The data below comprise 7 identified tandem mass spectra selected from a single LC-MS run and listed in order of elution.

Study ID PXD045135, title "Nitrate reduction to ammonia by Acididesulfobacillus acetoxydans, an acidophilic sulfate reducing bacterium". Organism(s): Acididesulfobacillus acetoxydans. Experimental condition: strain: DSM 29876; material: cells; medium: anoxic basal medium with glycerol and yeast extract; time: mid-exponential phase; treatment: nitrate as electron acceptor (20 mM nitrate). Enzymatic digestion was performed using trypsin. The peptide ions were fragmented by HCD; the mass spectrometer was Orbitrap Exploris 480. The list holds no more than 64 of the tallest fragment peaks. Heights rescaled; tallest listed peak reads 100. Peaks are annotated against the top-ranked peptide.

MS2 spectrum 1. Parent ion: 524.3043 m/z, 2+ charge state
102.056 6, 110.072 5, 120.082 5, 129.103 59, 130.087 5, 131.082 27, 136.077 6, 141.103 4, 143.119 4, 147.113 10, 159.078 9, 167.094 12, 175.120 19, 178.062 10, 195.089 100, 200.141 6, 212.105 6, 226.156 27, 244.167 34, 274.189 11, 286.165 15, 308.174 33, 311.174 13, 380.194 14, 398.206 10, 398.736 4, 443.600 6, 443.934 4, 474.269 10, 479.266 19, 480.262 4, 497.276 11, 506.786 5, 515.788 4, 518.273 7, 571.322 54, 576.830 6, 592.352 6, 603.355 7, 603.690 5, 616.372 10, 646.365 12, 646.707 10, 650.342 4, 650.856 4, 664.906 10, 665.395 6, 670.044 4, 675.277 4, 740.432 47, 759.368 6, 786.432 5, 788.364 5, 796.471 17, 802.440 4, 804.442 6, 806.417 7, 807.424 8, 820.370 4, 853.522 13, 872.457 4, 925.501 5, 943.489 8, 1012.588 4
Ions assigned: y1 (147.113); y2 (244.167); y7 (740.432); y8 (853.522); b2 (195.089); b3 (308.174); b8 (804.442); y1-18 (129.103); y1-17 (130.087); y2-18 (226.156); b8-18 (786.432); a2 (167.094); parent-17^2 (515.788); int. PNV (311.174); int. PNVS (398.206); int. PNVSV (497.276); imm H (110.072)
Suggested sequence: GHIPNVSVPK
Probability correct: 0.90
Next best: none
PTMs: none; Explained intensity: 49%; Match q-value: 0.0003; Observed mass: 1046.594 Da
Probable second peptide in the scan: SAEVRESIAKVEPKPAEVR (4+), giving b2 (159.078); y1 (175.120); y2 (274.189); y4 (474.269); y5 (571.322); b7 (759.368); y7 (796.471); b8 (872.457); b9 (943.489)

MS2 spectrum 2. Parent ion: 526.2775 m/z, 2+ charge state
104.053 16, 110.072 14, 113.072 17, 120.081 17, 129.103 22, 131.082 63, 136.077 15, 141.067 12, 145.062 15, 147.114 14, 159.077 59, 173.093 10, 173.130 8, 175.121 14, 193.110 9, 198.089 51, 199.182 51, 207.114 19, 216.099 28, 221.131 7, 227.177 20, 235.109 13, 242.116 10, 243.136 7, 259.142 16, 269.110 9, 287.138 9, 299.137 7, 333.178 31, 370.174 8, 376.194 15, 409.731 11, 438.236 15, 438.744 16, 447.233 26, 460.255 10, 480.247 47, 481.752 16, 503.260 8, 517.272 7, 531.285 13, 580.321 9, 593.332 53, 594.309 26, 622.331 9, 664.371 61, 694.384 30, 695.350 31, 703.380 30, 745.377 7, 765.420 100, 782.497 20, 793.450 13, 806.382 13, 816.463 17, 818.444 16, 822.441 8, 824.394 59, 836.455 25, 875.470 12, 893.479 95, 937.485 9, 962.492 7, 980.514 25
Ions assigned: y1 (147.114); y3 (333.178); y4 (480.247); y5 (593.332); y6 (664.371); y7 (765.420); y8 (836.455); y9 (893.479); y10 (980.514); b2 (159.077); b3 (216.099); b4 (287.138); y1-18 (129.103); y8-18 (818.444); y8-18^2 (409.731); y9-18 (875.470); y9-18^2 (438.236); y10-18 (962.492); y10-18^2 (481.752); b2-18 (141.067); b3-18 (198.089); b5-18 (370.174); a2 (131.082); a4 (259.142); parent-18^2 (517.272); int. SG (145.062); int. AT (173.093); imm F (120.081)
Suggested sequence: ASGATALFGEK
Probability correct: 0.99
Next best: none
PTMs: none; Explained intensity: 58%; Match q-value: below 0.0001; Observed mass: 1050.540 Da
Probable second peptide in the scan: LLETFAGSGR (2+), giving y1 (175.121); b2 (227.177); y4 (376.194); y5 (447.233); y7 (695.350); y8 (824.394); y9 (937.485)

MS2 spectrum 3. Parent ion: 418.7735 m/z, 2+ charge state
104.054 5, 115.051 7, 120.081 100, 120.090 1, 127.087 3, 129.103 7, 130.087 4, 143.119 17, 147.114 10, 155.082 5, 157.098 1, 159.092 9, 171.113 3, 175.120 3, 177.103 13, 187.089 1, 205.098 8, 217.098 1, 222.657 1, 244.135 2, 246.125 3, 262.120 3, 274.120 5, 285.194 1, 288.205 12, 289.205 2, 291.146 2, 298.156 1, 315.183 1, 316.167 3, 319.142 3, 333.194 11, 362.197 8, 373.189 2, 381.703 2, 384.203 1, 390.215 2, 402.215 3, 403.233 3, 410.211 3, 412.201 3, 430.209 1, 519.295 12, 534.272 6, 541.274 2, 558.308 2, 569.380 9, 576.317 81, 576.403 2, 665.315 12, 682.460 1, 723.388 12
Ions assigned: y1 (175.120); y5 (569.380); y5^2 (285.194); y6 (682.460); b2 (155.082); a2 (127.087)
Suggested sequence: GPLPILAR
Probability correct: 0.90
Next best: none
PTMs: none; Explained intensity: 6%; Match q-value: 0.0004; Observed mass: 835.532 Da
Probable second peptide in the scan: GGFGVSWK (2+), giving b2 (115.051); y1 (147.114); b3 (262.120); b4 (319.142); y2 (333.194); y4 (519.295); y5 (576.317); y6 (723.388)

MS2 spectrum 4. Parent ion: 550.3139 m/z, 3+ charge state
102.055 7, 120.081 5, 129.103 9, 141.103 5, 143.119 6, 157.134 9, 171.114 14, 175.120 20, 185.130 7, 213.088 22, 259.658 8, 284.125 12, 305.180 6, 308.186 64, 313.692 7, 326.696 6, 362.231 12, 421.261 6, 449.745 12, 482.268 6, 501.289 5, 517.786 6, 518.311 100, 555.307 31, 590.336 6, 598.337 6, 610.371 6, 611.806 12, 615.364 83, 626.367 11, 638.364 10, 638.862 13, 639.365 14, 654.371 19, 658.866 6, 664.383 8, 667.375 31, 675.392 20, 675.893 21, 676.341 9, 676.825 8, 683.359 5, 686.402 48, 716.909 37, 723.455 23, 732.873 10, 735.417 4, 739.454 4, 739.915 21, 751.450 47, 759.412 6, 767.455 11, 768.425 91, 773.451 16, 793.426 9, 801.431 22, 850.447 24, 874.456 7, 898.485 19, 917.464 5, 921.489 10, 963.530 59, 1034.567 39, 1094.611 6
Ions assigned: y1 (175.120); y3 (421.261); y4 (518.311); y4^2 (259.658); y5 (615.364); y5^2 (308.186); y6 (686.402); y7 (801.431); y8 (898.485); y8^2 (449.745); y10 (1094.611); y12^2 (675.392); y13^2 (739.915); y14^2 (768.425); b2 (171.114); b6^2 (326.696); b7 (751.450); b9 (963.530); b9^2 (482.268); b10 (1034.567); b10^2 (517.786); y4-17 (501.289); y5-17 (598.337); y14-18^2 (759.412); a2 (143.119); a7 (723.455); int. PD (213.088); int. PDA (284.125); imm E (102.055); imm F (120.081); y12^2 13C (675.893)
Suggested sequence: LGEVRPVPDAPPFVR
Probability correct: 0.99
Next best: none
PTMs: none; Explained intensity: 68%; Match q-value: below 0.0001; Observed mass: 1647.920 Da

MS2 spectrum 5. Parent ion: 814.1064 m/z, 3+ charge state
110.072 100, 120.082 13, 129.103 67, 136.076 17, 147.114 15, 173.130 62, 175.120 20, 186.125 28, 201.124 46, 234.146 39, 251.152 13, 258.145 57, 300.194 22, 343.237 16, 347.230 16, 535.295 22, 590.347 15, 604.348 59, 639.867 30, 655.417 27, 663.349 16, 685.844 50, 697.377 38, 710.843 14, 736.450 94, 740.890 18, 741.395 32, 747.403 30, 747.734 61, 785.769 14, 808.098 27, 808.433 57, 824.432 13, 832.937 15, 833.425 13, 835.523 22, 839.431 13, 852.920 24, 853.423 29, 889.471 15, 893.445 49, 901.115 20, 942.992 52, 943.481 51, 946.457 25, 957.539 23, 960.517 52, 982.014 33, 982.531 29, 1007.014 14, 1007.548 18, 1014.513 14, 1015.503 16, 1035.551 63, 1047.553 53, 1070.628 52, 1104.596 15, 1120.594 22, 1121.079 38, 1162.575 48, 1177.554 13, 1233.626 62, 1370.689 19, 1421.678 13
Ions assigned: y1 (147.114); y2 (234.146); y3 (347.230); y5 (535.295); y6 (663.349); y9 (960.517); y10 (1047.553); y11 (1162.575); y12 (1233.626); y13 (1370.689); y13^2 (685.844); y18^2 (893.445); y19^2 (942.992); y20^2 (1007.014); y21^2 (1035.551); y23^2 (1120.594); b2 (201.124); b3 (258.145); b7 (655.417); b11 (957.539); b12 (1070.628); b13^2 (604.348); b14^2 (639.867); b15^2 (697.377); b16^2 (740.890); b18^2 (832.937); b19^2 (889.471); b21^2 (982.014); y1-18 (129.103); y9-17 (943.481); b18-17^2 (824.432); a2 (173.130); parent-18^3 (808.098); parent-17^3 (808.433); int. GK (186.125); int. IH (251.152); imm H (110.072); b16^2 13C (741.395)
Suggested sequence: SLGLGKVGSSAIHADSPSIQGMISK
Probability correct: 0.99
Next best: none
PTMs: none; Explained intensity: 70%; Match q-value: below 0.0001; Observed mass: 2439.297 Da

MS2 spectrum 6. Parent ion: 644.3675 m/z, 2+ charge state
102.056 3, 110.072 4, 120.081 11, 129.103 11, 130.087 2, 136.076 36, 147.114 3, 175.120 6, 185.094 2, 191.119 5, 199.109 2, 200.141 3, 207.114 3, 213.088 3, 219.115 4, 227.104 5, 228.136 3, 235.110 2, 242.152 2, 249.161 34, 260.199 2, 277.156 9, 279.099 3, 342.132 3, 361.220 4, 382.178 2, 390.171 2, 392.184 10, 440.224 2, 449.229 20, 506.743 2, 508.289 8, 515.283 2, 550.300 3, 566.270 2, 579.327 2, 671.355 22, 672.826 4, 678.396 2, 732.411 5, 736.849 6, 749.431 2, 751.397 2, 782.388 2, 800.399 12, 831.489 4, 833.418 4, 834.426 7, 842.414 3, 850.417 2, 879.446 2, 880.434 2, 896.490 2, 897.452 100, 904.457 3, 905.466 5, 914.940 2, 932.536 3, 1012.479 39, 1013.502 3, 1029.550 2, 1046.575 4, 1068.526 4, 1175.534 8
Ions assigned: y1 (147.114); y2 (260.199); y6 (732.411); y7 (831.489); y8 (932.536); y9 (1046.575); b3 (242.152); y1-18 (129.103); y1-17 (130.087); y9-17 (1029.550); y9-17^2 (515.283); imm E (102.056)
Suggested sequence: AGINTVEELTLK
Probability correct: 0.90
Next best: none
PTMs: none; Explained intensity: 9%; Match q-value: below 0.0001; Observed mass: 1286.720 Da
Probable second peptide in the scan: LYDPEYFSVR (2+), giving y1 (175.120); b2 (277.156); y3 (361.220); b3 (392.184); y4 (508.289); y5 (671.355); y6 (800.399); y7 (897.452); y8 (1012.479)

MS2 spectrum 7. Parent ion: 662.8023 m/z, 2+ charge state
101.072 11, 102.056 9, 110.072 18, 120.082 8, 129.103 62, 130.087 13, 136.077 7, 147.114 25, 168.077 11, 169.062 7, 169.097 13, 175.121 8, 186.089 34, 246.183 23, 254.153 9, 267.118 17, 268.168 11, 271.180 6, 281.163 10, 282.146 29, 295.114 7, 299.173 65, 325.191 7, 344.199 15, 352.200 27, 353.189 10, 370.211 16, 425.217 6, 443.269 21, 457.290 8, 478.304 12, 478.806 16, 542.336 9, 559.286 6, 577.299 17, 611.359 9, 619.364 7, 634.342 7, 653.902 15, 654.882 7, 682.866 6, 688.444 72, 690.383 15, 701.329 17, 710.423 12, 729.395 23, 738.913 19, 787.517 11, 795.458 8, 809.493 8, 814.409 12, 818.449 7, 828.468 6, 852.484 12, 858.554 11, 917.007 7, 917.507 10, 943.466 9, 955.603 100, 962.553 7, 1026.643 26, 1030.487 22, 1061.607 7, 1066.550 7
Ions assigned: y1 (175.121); y5 (701.329); y6 (814.409); y7 (943.466); y8 (1030.487); b2 (295.114); a2 (267.118); imm E (102.056); imm F (120.082); imm Y (136.077)
Suggested sequence: M(ox)FSEISEYFR
Probability correct: 0.90
Next best: none
PTMs: oxidation on M1; Explained intensity: 11%; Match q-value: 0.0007; Observed mass: 1323.590 Da
Probable second peptide in the scan: QGLAPAVPFVVVK (2+), giving y1 (147.114); b2 (186.089); y2 (246.183); b3 (299.173); b4 (370.211); y6 (688.444); y7 (787.517); y8 (858.554); y9 (955.603); y10 (1026.643)